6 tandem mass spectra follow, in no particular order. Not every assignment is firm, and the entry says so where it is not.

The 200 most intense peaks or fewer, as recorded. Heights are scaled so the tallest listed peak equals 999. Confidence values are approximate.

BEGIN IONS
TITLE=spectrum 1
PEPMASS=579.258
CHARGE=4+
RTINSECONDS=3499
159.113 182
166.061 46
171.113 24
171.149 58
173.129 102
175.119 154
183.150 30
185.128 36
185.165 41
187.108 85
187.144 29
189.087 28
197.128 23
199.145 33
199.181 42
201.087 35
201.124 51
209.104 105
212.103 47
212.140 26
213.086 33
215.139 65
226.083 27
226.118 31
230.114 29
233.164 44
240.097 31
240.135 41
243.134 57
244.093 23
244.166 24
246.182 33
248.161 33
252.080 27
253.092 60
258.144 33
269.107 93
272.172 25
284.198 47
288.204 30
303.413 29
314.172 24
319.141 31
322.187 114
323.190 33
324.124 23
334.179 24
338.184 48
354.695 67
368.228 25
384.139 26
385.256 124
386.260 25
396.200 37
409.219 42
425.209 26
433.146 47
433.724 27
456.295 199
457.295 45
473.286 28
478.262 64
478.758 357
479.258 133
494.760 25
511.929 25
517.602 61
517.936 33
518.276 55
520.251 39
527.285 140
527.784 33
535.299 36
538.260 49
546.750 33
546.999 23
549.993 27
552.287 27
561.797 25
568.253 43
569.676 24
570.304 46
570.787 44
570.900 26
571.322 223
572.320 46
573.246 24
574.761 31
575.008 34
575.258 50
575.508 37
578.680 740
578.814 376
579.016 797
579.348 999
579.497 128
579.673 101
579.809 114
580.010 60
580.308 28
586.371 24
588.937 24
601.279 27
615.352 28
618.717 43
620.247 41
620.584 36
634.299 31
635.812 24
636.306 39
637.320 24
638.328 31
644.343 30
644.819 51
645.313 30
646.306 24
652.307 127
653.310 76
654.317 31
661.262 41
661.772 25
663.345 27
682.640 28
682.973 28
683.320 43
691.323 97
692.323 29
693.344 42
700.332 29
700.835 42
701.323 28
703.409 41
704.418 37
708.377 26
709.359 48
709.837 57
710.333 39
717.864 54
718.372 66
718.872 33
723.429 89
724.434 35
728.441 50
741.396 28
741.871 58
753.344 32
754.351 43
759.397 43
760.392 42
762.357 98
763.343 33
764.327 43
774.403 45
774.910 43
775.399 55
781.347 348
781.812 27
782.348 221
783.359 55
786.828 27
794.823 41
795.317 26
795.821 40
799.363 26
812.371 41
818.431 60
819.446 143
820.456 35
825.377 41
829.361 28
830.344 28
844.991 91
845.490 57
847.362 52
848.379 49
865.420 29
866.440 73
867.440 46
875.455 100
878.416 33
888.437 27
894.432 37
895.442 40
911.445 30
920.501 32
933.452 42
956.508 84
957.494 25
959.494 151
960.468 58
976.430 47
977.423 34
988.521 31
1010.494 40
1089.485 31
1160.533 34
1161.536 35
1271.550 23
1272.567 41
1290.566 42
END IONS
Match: MHDLNTDQENLVGTHDAPIR, carrying a calcium ion in place of two protons (+37.947 Da) at an undetermined site 40%
Observed mass: 2313.003 Da
Annotation:
y5: 571.322
y4: 456.295
y1: 175.119
y3: 385.256
b2: 269.107
y8: 866.440
y6(2+): 354.695
parent-NH3(4+)+i: 575.258
b7(2+): 433.146
y5+i: 572.320
y8+i: 867.440
y4+i: 457.295
b10(2+): 618.717
b14-H2O(2+): 794.823
b16(3+): 620.247
parent-NH3(4+)+2i: 575.508
b16(3+)+i: 620.584
parent-NH3(4+): 575.008
parent-H2O(4+): 574.761
y2: 288.204
y18(3+)+i: 682.973
y18(3+): 682.640
y8(2+): 433.724
b3: 384.139
y6: 708.377
y3-NH3: 368.228
y3+i: 386.260

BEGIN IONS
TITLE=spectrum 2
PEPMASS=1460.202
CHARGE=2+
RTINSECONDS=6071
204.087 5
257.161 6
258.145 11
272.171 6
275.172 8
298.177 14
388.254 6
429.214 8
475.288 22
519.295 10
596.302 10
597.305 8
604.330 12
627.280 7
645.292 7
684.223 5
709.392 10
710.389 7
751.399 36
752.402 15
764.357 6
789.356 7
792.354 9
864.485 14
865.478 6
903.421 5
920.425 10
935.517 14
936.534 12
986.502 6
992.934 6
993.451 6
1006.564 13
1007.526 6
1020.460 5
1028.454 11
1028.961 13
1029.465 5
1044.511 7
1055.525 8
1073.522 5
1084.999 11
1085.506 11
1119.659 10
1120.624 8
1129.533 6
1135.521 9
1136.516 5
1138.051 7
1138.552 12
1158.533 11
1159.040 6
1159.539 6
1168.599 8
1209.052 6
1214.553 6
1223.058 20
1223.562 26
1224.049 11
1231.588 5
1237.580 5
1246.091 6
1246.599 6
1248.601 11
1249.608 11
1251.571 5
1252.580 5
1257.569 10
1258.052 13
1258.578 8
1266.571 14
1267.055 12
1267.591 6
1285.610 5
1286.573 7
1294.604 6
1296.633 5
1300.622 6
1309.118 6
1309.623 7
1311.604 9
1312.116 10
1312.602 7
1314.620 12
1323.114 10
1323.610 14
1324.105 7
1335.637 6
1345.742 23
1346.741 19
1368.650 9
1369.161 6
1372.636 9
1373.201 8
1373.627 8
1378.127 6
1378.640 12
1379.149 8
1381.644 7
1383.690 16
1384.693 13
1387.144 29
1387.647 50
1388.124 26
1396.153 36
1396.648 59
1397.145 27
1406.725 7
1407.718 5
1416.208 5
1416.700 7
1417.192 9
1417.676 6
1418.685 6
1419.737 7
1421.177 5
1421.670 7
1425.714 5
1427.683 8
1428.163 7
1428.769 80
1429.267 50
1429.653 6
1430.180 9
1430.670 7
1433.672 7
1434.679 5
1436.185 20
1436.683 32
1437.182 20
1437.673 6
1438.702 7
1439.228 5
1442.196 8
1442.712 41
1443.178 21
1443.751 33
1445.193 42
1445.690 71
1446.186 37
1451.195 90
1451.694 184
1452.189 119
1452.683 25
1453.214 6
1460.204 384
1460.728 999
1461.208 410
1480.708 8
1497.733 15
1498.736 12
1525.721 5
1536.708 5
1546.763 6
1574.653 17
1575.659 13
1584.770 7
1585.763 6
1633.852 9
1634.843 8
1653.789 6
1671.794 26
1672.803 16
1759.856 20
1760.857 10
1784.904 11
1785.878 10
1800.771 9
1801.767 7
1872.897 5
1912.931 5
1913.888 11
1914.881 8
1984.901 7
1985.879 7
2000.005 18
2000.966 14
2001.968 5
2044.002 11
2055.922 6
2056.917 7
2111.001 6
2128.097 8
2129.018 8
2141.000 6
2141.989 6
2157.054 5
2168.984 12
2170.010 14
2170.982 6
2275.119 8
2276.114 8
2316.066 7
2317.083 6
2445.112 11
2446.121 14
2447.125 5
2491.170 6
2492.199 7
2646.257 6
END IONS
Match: SPLMSEFQSQISSNPELAAIFESIQK with a potassium ion in place of a proton (+37.956 Da) (unlocalised) 85%
Species: Homo sapiens
Observed mass: 2918.389 Da
Annotation:
parent(2+): 1460.204
parent-NH3(2+): 1451.694
parent-NH3(2+)+i: 1452.189
parent-H2O(2+): 1451.195
y6: 751.399
y15: 1671.794
parent-NH3(2+)+2i: 1452.683
y4: 475.288
y18: 2000.005
y15+i: 1672.803
y12: 1383.690
y6+i: 752.402
y13: 1497.733
y8: 935.517
b22+i: 2446.121
b3: 298.177
y7: 864.485
y9: 1006.564
y12+i: 1384.693
b20: 2168.984
y5: 604.330
y13+i: 1498.736
y20(2+)+i: 1138.552
b11: 1248.601
b22: 2445.112
b11+i: 1249.608
y16: 1784.904
y2-NH3: 258.145
y10: 1119.659
b8: 920.425
y23(2+)+i: 1312.116
b16: 1800.771
b10: 1135.521
b7: 792.354
y23(2+): 1311.604
y19-H2O(2+): 1055.525
y2: 275.172
y20: 2275.119
y13-NH3: 1480.708
y20+i: 2276.114
b4: 429.214
y14: 1584.770
b18: 1984.901
b21: 2316.066
b19+i: 2056.917
b16+i: 1801.767
y20(2+): 1138.051
b6: 645.292
b6-H2O: 627.280
a20: 2141.000
y14+i: 1585.763
y20-NH3(2+): 1129.533
y19-NH3: 2111.001
y22: 2491.170
b19: 2055.922
y2-H2O: 257.161
a20+i: 2141.989
b12: 1335.637
y15-H2O: 1653.789
b21+i: 2317.083
y22(2+): 1246.091
y3: 388.254
y22(2+)+i: 1246.599
b22+2i: 2447.125
b11-NH3: 1231.588
b10+i: 1136.516
y17: 1912.931
b14: 1536.708
y22-NH3(2+): 1237.580

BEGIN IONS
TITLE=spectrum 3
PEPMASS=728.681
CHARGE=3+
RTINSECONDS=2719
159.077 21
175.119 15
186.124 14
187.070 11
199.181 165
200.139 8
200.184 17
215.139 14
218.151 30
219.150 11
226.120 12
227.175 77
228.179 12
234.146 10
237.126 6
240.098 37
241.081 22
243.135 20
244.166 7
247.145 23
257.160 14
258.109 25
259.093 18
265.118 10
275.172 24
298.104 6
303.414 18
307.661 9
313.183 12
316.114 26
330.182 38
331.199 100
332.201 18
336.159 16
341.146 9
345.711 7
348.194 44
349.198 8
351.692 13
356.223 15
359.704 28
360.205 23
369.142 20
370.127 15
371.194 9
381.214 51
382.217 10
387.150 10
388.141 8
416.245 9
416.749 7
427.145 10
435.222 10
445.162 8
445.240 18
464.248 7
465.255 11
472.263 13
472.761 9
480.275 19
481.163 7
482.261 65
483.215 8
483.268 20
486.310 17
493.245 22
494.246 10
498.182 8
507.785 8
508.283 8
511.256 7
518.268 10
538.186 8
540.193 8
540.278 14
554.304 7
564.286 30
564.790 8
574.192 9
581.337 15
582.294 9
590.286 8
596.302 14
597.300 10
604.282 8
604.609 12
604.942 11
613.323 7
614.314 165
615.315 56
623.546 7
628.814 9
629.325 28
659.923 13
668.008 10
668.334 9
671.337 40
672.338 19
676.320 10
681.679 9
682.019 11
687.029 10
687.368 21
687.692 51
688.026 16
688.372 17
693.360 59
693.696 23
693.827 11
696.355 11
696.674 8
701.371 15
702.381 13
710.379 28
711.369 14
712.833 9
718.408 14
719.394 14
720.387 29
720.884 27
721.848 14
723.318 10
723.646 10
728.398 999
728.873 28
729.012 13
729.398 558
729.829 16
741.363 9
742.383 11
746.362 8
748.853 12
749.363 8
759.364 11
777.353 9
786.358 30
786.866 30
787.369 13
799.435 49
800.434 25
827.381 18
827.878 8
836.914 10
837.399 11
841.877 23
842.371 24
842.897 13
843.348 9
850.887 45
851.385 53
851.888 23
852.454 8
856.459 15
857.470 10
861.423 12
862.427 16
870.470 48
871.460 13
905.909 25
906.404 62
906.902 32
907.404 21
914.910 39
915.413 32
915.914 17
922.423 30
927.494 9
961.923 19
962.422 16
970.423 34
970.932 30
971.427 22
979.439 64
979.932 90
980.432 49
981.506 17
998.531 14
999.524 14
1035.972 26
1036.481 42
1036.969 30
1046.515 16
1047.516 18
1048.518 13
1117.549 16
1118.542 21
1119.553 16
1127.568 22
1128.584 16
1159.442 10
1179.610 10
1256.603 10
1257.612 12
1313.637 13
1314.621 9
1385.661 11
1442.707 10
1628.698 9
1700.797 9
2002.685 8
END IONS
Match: ILEQEEEE(cam)EQAGKPGEPSK 40% or ILEQEEE(cam)EEQAGKPGEPSK 15% or ILEQEE(cam)EEEQAGKPGEPSK 15%
Observed mass: 2183.021 Da
Annotation, taking the likeliest candidate:
a2: 199.181
y6: 614.314
y3: 331.199
y17(2+)+i: 979.932
b2: 227.175
y17(2+): 979.439
y16-NH3(2+): 906.404
y6+i: 615.315
y15(2+)+i: 851.385
y8: 799.435
y17(2+)+2i: 980.432
y9: 870.470
y15(2+): 850.887
y18(2+)+i: 1036.481
y16(2+): 914.910
y17-H2O(2+): 970.423
y16-NH3(2+)+i: 906.902
y16(2+)+i: 915.413
y17-H2O(2+)+i: 970.932
y11(2+): 564.286
y14(2+): 786.358
y14(2+)+i: 786.866
y18(2+): 1035.972
y16-H2O(2+): 905.909
y8+i: 800.434
y15-H2O(2+)+i: 842.371
y15-H2O(2+): 841.877
y15(2+)+2i: 851.888
y17-H2O(2+)+2i: 971.427
y11: 1127.568
y16-NH3(2+)+2i: 907.404
EQE-H2O internal: 369.142
y3+i: 332.201
a2+i: 200.184
y16(2+)+2i: 915.914
y10-NH3: 981.506
b3: 356.223
y10: 998.531
y13(2+): 721.848
AGK internal: 257.160
b5-NH3: 596.302
y14(2+)+2i: 787.369
y12: 1313.637
b2+i: 228.179
y3-H2O: 313.183
EQE internal: 387.150
y2: 234.146
y13: 1442.707
b5-NH3+i: 597.300
b13-NH3(2+): 777.353
LEQ internal: 371.194
y15: 1700.797
y13-H2O(2+): 712.833
y6(2+): 307.661
y11(2+)+i: 564.790
y9-H2O: 852.454
b5: 613.323

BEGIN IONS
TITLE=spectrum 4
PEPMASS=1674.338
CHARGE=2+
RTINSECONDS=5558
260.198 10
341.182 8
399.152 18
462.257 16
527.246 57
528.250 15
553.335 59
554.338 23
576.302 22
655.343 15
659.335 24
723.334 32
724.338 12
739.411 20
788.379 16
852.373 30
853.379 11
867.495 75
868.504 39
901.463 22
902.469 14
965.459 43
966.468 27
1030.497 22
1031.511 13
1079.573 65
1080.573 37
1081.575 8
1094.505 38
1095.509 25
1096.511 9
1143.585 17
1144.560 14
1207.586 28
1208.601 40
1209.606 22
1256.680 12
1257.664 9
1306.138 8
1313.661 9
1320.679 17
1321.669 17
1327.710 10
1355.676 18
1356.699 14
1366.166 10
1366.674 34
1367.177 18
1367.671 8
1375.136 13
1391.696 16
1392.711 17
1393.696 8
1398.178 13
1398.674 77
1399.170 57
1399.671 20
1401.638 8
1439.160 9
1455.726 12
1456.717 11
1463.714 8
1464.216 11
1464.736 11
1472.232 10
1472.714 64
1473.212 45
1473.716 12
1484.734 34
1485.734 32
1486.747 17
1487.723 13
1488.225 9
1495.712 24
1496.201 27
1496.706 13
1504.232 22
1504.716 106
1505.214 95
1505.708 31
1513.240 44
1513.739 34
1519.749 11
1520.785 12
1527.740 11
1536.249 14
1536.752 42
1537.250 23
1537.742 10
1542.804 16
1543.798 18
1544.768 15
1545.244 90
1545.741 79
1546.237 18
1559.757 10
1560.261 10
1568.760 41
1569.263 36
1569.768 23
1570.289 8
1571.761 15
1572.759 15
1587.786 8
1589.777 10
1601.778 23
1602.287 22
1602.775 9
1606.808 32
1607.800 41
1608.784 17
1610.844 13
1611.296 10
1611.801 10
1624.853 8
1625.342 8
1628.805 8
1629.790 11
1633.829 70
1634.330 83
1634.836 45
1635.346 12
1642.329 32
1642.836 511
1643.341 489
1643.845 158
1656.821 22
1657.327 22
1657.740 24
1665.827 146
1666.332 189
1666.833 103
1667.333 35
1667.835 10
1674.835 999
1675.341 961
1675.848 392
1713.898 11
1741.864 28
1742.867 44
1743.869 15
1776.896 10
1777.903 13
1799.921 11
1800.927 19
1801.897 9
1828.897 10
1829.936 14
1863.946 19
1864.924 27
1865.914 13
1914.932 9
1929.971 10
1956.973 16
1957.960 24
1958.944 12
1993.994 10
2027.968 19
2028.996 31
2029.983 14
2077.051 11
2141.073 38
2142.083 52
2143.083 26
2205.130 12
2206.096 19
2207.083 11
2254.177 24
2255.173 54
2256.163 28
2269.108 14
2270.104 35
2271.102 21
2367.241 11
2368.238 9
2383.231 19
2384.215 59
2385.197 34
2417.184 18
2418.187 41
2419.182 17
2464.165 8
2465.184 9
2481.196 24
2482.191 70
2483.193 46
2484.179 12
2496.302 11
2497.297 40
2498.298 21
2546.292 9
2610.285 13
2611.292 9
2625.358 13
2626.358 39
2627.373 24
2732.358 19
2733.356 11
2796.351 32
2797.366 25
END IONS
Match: IVKPN(deam)GEKPDEFESGISQALLELEM(ox)NSDLK 95%
Bond coverage: 22 of 29
Species: Homo sapiens
Observed mass: 3346.661 Da
Annotation:
parent-NH3(2+)+i: 1666.332
parent-NH3(2+): 1665.827
parent-NH3(2+)+2i: 1666.833
b8: 867.495
y22+i: 2482.191
b10: 1079.573
b5: 553.335
PN(deam)GEK internal: 527.246
b21+i: 2255.173
b20+i: 2142.083
y22+2i: 2483.193
b16+i: 1742.867
y8: 965.459
b28-NH3(2+)+i: 1536.752
y22-CH4SO+i: 2418.187
y14+i: 1607.800
b11: 1208.601
b24+i: 2626.358
b8+i: 868.504
y9: 1094.505
b20: 2141.073
b10+i: 1080.573
parent-NH3(2+)+3i: 1667.333
y20+i: 2270.104
b13: 1484.734
b13+i: 1485.734
parent-CH4SO(2+): 1642.329
y14: 1606.808
y6: 723.334
y7: 852.373
b16: 1741.864
y10: 1207.586
b21+2i: 2256.163
y8+i: 966.468
y27-NH3(2+)+i: 1496.201
b20+2i: 2143.083
y9+i: 1095.509
y22: 2481.196
b18+i: 1957.960
y27-NH3(2+): 1495.712
y6-CH4SO: 659.335
b21: 2254.177
b24+2i: 2627.373
b28-NH3(2+)+2i: 1537.250
b5+i: 554.338
b11+i: 1209.606
y27(2+): 1504.232
y5: 576.302
y8-CH4SO: 901.463
y20+2i: 2271.102
b7: 739.411
b22: 2383.231
y17: 1863.946
b19: 2027.968
PN(deam)GE internal: 399.152
y14-CH4SO+i: 1543.798
b12: 1355.676
y22-CH4SO: 2417.184
y11: 1320.679
y22-CH4SO+2i: 2419.182
b13+2i: 1486.747
y12+i: 1392.711
y10-CH4SO: 1143.585
y12: 1391.696
b18: 1956.973
y7-CH4SO: 788.379
y14-CH4SO: 1542.804
y4: 462.257
b14: 1571.761
b28(2+): 1544.768
b16+2i: 1743.869
PN(deam)GEK internal+i: 528.250
b14+i: 1572.759
y8-CH4SO+i: 902.469
y20: 2269.108
b28-NH3(2+): 1536.249
b24: 2625.358
y27-NH3(2+)+2i: 1496.706
y25(2+): 1398.178
y16+i: 1777.903
y11-CH4SO: 1256.680
y22+3i: 2484.179
y6+i: 724.338
b23: 2496.302
y7+i: 853.379
y13: 1519.749
y16: 1776.896
y28-NH3(2+): 1559.757
b28-NH3(2+)+3i: 1537.742
y12-CH4SO: 1327.710
b17: 1828.897
y25-CH4SO(2+): 1366.166
y2: 260.198
y14-NH3: 1589.777
y28-NH3(2+)+i: 1560.261
y22-NH3+i: 2465.184
y9+2i: 1096.511
b10+2i: 1081.575
y22-NH3: 2464.165
KPN(deam) internal: 341.182
b15: 1628.805

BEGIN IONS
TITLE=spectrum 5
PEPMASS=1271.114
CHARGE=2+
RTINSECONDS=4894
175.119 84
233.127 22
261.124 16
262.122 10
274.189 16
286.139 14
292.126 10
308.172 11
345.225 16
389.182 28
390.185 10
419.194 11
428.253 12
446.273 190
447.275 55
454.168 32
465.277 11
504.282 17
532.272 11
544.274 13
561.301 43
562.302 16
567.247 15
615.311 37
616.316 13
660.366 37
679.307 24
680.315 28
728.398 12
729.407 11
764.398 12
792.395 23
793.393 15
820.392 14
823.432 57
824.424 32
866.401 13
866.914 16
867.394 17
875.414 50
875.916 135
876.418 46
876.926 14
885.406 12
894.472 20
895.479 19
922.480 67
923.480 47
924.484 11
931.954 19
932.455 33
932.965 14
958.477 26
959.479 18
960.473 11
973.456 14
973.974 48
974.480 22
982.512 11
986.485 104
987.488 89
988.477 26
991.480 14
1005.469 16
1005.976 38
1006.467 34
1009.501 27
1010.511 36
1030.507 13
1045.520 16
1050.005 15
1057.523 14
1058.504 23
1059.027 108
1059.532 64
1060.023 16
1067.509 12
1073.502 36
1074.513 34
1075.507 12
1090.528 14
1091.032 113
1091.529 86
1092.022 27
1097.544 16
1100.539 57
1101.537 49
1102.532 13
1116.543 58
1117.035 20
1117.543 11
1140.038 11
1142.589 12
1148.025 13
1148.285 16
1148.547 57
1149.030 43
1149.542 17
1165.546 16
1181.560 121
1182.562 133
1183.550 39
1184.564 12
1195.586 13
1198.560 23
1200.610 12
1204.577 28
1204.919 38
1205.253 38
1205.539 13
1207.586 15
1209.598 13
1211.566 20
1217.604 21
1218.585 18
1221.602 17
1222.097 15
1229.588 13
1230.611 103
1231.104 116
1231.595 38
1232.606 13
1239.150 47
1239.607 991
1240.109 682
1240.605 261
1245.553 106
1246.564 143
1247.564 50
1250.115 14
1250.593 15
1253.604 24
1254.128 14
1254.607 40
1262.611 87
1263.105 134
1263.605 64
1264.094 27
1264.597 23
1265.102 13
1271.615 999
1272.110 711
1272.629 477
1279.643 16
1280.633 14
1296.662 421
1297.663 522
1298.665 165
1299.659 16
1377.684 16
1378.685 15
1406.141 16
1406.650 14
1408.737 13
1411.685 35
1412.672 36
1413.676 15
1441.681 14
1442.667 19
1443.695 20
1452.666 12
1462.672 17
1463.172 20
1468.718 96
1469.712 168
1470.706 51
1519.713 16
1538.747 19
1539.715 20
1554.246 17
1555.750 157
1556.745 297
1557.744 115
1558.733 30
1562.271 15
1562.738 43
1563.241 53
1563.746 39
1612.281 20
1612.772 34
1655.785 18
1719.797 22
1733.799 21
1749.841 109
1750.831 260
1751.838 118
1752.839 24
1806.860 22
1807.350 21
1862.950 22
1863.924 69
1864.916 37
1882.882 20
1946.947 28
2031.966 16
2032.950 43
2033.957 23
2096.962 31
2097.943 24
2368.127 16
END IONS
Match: FVDGLM(ox)IH(cam)SGDPVNYYVDTAVR 75%
Observed mass: 2540.213 Da
Annotation:
y11+i: 1297.663
y11: 1296.662
y4: 446.273
y13+i: 1469.712
y11+2i: 1298.665
b14: 1555.750
b11+i: 1246.564
parent-NH3(2+)+i: 1263.105
y10-NH3: 1182.562
b11-CH4SO: 1181.560
y15: 1749.841
b11: 1245.553
b8: 986.485
y13: 1468.718
b8+i: 987.488
parent-NH3(2+): 1262.611
y1: 175.119
b8-CH4SO: 922.480
parent-NH3(2+)+2i: 1263.605
y7: 823.432
y9: 1100.539
y4+i: 447.275
y13+2i: 1470.706
y15(2+): 875.414
b11+2i: 1247.564
y9+i: 1101.537
b8-CH4SO+i: 923.480
y5: 561.301
b6-CH4SO: 615.311
y6: 660.366
b9: 1073.502
y12: 1411.685
b9+i: 1074.513
y16(2+)+i: 932.455
H(cam)SGD internal: 454.168
a8: 958.477
b6: 679.307
b7: 792.395
y16(2+): 931.954
a8+i: 959.479
a5: 504.282
y5+i: 562.302
y11-NH3: 1279.643
y15-NH3(2+): 866.914
y11+3i: 1299.659
b13-CH4SO: 1377.684
y17(2+): 1005.469
y3: 345.225
y2: 274.189
a9: 1045.520
b13-CH4SO+i: 1378.685
a13: 1413.676
b7+i: 793.393
y16(2+)+2i: 932.965
DGL internal: 286.139
b13: 1441.681
y19(2+): 1090.528
b6-CH4SO+i: 616.316
y20(2+): 1148.025
y9+2i: 1102.532
y5-NH3: 544.274
y15-H2O(2+): 866.401
b9+2i: 1075.507
a7: 764.398
b7-CH4SO: 728.398
b4: 419.194
b5: 532.272
b8-CH4SO+2i: 924.484
b7-CH4SO+i: 729.407

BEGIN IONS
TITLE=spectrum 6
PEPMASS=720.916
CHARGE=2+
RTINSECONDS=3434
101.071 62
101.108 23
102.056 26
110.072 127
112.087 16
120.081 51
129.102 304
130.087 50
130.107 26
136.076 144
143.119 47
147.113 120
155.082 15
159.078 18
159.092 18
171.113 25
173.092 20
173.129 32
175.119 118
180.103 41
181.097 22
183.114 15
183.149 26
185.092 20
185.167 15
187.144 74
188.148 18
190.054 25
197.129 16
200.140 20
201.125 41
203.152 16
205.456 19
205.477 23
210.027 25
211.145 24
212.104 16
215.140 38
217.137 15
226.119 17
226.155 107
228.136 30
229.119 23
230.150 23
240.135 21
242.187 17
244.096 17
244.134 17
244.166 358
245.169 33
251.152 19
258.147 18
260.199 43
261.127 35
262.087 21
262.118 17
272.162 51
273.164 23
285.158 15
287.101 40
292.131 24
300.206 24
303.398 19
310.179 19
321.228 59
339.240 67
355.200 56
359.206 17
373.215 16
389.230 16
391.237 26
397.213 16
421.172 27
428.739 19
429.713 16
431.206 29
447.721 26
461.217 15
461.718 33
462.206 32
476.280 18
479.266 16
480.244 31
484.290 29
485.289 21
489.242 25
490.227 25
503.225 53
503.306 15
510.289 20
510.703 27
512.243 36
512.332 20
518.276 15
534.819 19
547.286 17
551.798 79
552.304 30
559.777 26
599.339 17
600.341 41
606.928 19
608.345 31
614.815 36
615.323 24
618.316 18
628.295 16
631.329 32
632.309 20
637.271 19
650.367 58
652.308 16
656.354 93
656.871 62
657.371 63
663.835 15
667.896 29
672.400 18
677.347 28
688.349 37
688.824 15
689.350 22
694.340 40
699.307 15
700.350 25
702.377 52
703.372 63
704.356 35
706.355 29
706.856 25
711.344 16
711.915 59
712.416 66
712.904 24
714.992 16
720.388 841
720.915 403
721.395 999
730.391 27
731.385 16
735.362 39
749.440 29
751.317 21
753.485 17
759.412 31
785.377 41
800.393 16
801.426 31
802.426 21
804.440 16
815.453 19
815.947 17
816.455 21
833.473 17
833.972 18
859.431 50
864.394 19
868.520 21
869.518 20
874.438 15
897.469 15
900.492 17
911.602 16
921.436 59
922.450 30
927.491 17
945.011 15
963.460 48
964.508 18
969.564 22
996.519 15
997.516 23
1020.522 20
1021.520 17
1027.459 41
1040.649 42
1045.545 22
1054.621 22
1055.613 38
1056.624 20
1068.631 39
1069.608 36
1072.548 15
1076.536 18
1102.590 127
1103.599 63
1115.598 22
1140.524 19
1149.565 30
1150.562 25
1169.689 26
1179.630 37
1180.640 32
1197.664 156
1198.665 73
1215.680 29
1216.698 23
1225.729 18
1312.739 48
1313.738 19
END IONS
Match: KPLPD(-h2o)HVSIVEPK 40% or KPLPDHVS(-h2o)IVEPK 20% or KPLPDHVSIVE(-h2o)PK 20%
Species: Homo sapiens
Observed mass: 1439.817 Da
Annotation, taking the likeliest candidate:
parent(2+): 720.915
y2: 244.166
y1-H2O: 129.102
b11: 1197.664
y10: 1102.590
imm(H): 110.072
y1: 147.113
b2: 226.155
y10(2+): 551.798
b11+i: 1198.665
b3: 339.240
parent-H2O(2+)+i: 712.416
y12(2+)+i: 657.371
y10+i: 1103.599
y12(2+): 656.871
parent-H2O(2+): 711.915
b3-H2O: 321.228
y3-H2O: 355.200
y1-NH3: 130.087
y12: 1312.739
b10: 1068.631
y2+i: 245.169
y11(2+): 608.345
y10(2+)+i: 552.304
PD(-h2o)HV internal: 431.206
y11: 1215.680
y1-H2O+i: 130.107
imm(E): 102.056
a1: 101.108
b9: 969.564
y12+i: 1313.738
b10(2+): 534.819
b8(2+): 428.739
y6: 672.400
b9-H2O(2+): 476.280
b11(2+): 599.339
y3: 373.215

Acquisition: The sample comes from Homo sapiens. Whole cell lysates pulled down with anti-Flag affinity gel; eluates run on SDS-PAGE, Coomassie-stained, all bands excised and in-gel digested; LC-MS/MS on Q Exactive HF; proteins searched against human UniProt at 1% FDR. The digestion used trypsin. Fragmentation was carried out by HCD, with Q Exactive HF as the instrument.